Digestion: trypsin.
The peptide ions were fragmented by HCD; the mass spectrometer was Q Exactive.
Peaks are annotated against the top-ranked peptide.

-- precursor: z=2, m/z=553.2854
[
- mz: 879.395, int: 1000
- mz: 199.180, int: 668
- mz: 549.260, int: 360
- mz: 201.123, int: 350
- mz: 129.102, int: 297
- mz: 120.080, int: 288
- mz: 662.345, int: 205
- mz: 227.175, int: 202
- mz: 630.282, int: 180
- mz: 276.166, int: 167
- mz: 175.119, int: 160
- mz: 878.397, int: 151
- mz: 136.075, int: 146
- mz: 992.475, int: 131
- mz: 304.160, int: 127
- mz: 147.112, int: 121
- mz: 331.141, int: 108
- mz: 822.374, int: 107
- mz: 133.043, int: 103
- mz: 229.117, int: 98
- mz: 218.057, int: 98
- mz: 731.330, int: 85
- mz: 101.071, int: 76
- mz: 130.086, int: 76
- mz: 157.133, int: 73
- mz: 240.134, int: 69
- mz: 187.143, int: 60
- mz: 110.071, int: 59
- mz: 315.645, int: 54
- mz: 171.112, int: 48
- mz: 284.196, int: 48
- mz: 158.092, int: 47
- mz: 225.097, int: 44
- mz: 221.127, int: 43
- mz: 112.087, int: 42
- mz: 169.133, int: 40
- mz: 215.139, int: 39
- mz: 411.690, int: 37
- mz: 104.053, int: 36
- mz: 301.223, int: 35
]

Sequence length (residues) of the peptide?
The peptide is 10 residues long.

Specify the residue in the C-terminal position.
R, that is, arginine.

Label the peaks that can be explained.
175.119 (y1 +R), 276.166 (y2 +T), 549.260 (y5 +GSE), 662.345 (y6 +L), 822.374 (y7 +C[Carbamidomethyl]), 411.690 (y7^2+), 879.395 (y8 +G), 992.475 (y9 +L), 227.175 (b2 +LL), 284.196 (b3 +G), 158.092 (y1-NH3), 199.180 (a2), 171.112 (internal LG), 218.057 (internal GC[Carbamidomethyl]), 331.141 (internal LGC[Carbamidomethyl]), 112.087 (imm. R-NH3), 133.043 (imm. C(cam))

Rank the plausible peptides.
LLGC[Carbamidomethyl]LGSETR (99%)

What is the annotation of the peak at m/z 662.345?
m/z 662.345 is y6: the last 6 residues (LGSETR), charge 1+.

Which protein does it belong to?
Antigen peptide transporter 1 (TAP1, Q03518), residues 176 to 185.

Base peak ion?
mz=879.395; ion=y8; description=the last 8 residues (GCLGSETR), charge 1+